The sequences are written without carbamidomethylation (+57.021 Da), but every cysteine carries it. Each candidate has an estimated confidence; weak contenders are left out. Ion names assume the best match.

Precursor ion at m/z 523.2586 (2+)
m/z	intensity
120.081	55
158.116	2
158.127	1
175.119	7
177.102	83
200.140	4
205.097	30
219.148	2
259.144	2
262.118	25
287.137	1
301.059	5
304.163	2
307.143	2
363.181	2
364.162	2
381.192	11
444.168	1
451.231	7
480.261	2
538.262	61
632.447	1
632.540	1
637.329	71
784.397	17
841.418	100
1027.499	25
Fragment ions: 175.119 -> y1 +R; 304.163 -> y2 +E; 451.231 -> y3 +F; 538.262 -> y4 +S; 637.329 -> y5 +V; 784.397 -> y6 +F; 841.418 -> y7 +G; 205.097 -> b2 +GF; 262.118 -> b3 +G; 287.137 -> y2-NH3; 177.102 -> a2; 120.081 -> imm F
Assignment: GFGFVSFER
Confidence in the match: 99%
Not ruled out: none close
Elemental formula: C50H68N12O13
Calculated monoisotopic mass: 1044.5029 Da
Precursor error: -0.2 ppm
Matched intensity: 88%
Cleavages seen: 7 of 8
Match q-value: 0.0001
Precursor neutral mass: 1044.503 Da
Residues whose order the peaks leave open: G1-F2

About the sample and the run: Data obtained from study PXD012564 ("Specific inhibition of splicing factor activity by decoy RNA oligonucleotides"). organism=Homo sapiens. Sample details: strain: HEK293; material: nuclear extract; extract: biotinylated RNA oligonucleotide pull-down. Digestion was done with trypsin. Mass spectrometer used: Q Exactive. Fragment m/z values are singly charged equivalents where a charge could be assigned, and as recorded otherwise.